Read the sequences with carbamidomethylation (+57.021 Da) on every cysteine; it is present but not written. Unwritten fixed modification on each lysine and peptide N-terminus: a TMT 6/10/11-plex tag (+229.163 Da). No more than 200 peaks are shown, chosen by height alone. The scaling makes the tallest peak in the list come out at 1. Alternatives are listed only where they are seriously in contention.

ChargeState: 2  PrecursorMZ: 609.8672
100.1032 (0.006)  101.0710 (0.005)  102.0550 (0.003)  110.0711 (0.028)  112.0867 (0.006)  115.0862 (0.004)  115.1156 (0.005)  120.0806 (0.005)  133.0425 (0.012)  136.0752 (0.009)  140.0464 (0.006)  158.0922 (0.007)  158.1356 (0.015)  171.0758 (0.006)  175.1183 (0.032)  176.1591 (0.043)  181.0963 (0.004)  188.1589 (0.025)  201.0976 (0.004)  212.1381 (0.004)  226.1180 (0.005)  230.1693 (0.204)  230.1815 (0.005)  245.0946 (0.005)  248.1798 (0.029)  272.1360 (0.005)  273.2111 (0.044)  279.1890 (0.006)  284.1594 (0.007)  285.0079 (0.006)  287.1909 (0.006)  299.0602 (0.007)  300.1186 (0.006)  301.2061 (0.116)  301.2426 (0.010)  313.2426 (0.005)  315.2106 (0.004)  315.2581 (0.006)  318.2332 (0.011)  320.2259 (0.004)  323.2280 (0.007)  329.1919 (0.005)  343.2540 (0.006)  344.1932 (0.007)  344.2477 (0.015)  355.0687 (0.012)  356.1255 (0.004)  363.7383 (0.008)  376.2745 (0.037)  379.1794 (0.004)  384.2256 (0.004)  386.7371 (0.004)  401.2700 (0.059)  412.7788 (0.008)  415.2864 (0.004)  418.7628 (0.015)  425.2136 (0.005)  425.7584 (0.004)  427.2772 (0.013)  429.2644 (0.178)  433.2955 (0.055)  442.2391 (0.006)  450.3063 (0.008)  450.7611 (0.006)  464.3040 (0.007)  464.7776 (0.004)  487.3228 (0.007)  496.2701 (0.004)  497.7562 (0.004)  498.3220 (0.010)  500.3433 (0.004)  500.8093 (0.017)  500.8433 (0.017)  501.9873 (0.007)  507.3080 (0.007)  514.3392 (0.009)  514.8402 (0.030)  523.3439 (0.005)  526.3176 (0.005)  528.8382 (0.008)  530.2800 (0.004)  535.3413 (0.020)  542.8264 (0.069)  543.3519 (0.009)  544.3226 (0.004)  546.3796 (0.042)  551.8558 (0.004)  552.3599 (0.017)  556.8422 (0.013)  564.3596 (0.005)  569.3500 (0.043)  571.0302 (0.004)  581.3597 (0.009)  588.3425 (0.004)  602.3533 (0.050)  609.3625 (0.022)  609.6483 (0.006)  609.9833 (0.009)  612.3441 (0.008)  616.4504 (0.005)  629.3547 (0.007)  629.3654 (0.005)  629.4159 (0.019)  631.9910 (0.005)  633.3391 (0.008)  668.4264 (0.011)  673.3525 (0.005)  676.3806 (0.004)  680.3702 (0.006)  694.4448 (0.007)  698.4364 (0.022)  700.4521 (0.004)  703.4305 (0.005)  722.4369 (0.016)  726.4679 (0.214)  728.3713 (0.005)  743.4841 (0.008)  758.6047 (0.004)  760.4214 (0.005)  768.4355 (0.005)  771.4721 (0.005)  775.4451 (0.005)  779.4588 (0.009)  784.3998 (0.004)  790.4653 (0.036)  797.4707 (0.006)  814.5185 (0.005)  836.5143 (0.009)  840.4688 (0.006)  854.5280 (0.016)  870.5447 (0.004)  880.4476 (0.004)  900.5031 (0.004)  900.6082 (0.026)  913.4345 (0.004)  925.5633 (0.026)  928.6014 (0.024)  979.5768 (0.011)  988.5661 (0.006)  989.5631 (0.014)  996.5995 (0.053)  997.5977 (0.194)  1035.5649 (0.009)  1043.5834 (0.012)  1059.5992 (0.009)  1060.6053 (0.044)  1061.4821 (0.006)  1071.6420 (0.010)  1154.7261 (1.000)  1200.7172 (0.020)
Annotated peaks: 376.2745 -> y1 +K; 433.2955 -> y2 +G; 546.3796 -> y3 +L; 790.4653 -> y5 +PM(ox); 301.2061 -> b1 +A; 429.2644 -> b2 +Q; 526.3176 -> b3 +P; 673.3525 -> b4 +M(ox); 415.2864 -> y2-18; 629.4159 -> y4-64; 726.4679 -> y5-64; 854.5280 -> y6-64; 722.4369 -> b5-64; 779.4588 -> b6-64; 273.2111 -> a1; 401.2700 -> a2; 498.3220 -> a3; 101.0710 -> Q immonium; 230.1693 -> intact tag
Match: AQPM(ox)LGK [very high, 98%]
PTMs: oxidation on M4 | Formula: C48[13C]8H97N11[15N]2O14S | Precursor error: -0.8 ppm | Share of listed intensity explained: 30% | Cleavages seen: 6 of 6 | Protein match: ATP synthase subunit (NEMVEDRAFT_v1g186925, A7S8G1) | Position in protein: 34-40 | Neutral mass: 1217.720 Da

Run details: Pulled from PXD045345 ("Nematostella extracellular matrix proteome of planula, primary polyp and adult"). Taxonomy: Nematostella vectensis. Recorded for this sample: material: decellularized mesoglea (extracellular matrix). Protease used: trypsin. Mass spectrometer: Q Exactive.